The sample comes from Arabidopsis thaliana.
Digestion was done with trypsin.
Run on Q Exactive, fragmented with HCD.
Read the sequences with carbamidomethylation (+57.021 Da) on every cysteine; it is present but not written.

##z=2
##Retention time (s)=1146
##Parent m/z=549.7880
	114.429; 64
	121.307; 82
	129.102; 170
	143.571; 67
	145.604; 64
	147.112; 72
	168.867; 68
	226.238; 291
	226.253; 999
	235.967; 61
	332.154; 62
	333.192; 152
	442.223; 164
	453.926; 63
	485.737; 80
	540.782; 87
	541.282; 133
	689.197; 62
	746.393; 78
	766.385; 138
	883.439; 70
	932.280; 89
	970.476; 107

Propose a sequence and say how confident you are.
1. KSHLGNEWK - confident, 99%

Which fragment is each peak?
{"y1": 147.112, "y2": 333.192, "y6": 746.393, "y7": 883.439, "y7++": 442.223, "y8": 970.476, "y8++": 485.737, "b7": 766.385, "y1-H2O": 129.102, "parent-H2O++": 540.782, "parent-NH3++": 541.282}

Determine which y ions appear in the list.
y1, y2, y6, y7 and y8.

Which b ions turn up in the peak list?
b7.